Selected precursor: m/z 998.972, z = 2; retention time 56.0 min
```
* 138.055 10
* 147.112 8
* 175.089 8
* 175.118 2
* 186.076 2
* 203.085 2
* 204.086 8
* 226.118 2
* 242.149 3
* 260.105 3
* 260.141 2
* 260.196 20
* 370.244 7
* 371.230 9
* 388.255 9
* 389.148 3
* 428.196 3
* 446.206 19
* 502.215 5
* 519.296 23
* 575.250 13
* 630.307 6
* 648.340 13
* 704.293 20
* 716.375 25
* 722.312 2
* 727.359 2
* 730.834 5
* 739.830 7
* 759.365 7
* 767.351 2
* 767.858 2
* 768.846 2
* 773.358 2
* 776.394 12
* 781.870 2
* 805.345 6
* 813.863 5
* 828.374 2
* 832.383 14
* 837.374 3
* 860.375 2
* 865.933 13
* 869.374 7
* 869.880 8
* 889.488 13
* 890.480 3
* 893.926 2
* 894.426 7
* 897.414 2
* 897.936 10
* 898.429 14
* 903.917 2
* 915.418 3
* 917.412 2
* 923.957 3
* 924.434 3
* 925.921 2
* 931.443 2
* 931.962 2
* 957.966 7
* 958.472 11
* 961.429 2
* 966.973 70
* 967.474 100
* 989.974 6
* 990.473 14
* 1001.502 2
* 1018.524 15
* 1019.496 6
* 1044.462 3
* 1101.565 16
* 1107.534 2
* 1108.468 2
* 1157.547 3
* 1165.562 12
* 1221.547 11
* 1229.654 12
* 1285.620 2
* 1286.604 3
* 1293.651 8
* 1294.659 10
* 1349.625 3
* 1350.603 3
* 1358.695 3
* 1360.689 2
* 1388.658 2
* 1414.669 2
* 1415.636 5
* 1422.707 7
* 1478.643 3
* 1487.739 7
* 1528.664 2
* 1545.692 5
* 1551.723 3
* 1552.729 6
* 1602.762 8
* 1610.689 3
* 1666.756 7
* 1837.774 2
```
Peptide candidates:
* AMKDEEKM(+15.99)EIQEMQLK (low, 50%)
* AMKDEEKM(+15.99)ELQEMQLK (low, 50%)
The sequence fits with Ile and with Leu.
Observed mass: 1995.929 Da
What each peak is (best match): 147.112 = y1; 175.089 = a2; 203.085 = b2; 242.149 = internal IQ; 260.105 = internal MQ; 260.141 = internal MK; 260.196 = y2; 370.244 = y3-H2O; 371.230 = y3-NH3; 388.255 = y3; 389.148 = internal QEM; 428.196 = b4-H2O; 446.206 = b4; 502.215 = internal KDEE; 519.296 = y4; 575.250 = b5; 648.340 = y5; 704.293 = b6; 730.834 = b12-H2O(2+); 739.830 = b12(2+); 759.365 = y6-NH3; 767.858 = y12-NH3(2+); 776.394 = y6; 805.345 = b13(2+); 832.383 = b7; 860.375 = b14-H2O(2+); 865.933 = y14-CH4SO(2+); 869.374 = b14(2+); 869.880 = b14(2+)+i; 889.488 = y7; 897.936 = y14(2+); 915.418 = b8-CH4SO; 917.412 = b15-NH3(2+); 925.921 = b15(2+); 961.429 = b8-H2O; 966.973 = parent-CH4SO(2+); 967.474 = parent-CH4SO(2+)+i; 989.974 = parent-H2O(2+); 990.473 = parent-NH3(2+); 1001.502 = y8-NH3; 1018.524 = y8; 1044.462 = b9-CH4SO; 1101.565 = y9-CH4SO; 1108.468 = b9; 1157.547 = b10-CH4SO; 1165.562 = y9; 1221.547 = b10; 1229.654 = y10-CH4SO; 1293.651 = y10; 1294.659 = y10+i; 1349.625 = b11; 1358.695 = y11-CH4SO; 1422.707 = y11; 1478.643 = b12; 1487.739 = y12-CH4SO; 1545.692 = b13-CH4SO; 1551.723 = y12; 1552.729 = y12+i; 1602.762 = y13-CH4SO; 1666.756 = y13

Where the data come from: This sample is of Homo sapiens origin. Experimental condition: material: saphenous vein tissue; clinical group: normal saphenous vein; extract: 4 M guanidine hydrochloride extract. Digestion enzyme: trypsin. Fragment ions were generated by HCD.